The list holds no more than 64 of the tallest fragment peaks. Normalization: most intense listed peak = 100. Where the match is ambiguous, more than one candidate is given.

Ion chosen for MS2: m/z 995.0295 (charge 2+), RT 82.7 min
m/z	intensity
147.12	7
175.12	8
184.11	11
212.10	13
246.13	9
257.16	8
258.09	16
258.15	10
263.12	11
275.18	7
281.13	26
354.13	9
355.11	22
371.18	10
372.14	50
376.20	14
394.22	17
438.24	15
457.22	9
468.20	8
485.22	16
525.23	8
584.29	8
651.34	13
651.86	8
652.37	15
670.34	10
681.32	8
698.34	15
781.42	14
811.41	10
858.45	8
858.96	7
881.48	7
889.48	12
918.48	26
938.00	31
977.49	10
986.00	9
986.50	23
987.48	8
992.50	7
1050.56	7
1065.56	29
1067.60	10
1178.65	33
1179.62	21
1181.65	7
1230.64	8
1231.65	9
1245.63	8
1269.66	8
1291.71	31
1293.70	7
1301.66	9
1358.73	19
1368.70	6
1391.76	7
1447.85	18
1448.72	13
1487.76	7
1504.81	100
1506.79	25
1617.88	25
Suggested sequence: NPC(+57.02)IGGVILFHETLYQK
Match confidence: very strong, 99%
Not ruled out: none in contention
Modified residues: carbamidomethylation on C3; Molecular formula: C91H141N23O25S; Error: +12.8 ppm; Share of listed intensity explained: 63%; Bonds covered: 13 of 16; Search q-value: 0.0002; Neutral mass: 1988.044 Da; Peptide ends: one end was not made by the enzyme
Peak assignments: 147.12 = y1+ | 184.11 = a2+ | 212.10 = b2+ | 257.16 = y2-H2O+ | 258.09 = internal-PC(+57.02) | 258.15 = y2-NH3+ | 275.18 = y2+ | 354.13 = b3-H2O+ | 355.11 = b3-NH3+ | 372.14 = b3+ | 438.24 = y3+ | 457.22 = a4+ | 468.20 = b4-NH3+ | 485.22 = b4+ | 525.23 = b5-NH3+ | 584.29 = internal-PC(+57.02)IGGV | 652.37 = y5+ | 670.34 = a7+ | 681.32 = b7-NH3+ | 698.34 = b7+ | 781.42 = y6+ | 811.41 = b8+ | 889.48 = y15++ | 918.48 = y7+ | 938.00 = y16++ | 986.00 = parent-H2O++ | 986.50 = parent-NH3++ | 1065.56 = y8+ | 1178.65 = y9+ | 1291.71 = y10+ | 1504.81 = y13+ | 1617.88 = y14+

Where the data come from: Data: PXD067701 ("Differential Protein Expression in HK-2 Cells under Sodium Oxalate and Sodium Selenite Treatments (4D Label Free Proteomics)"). The sample was prepared from Homo sapiens. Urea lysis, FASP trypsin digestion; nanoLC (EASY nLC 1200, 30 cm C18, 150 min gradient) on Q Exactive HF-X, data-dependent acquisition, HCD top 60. Sample conditions: strain: HK-2; material: cells; treatment: sodium oxalate. Digestion: trypsin. Spectra were acquired by HCD fragmentation.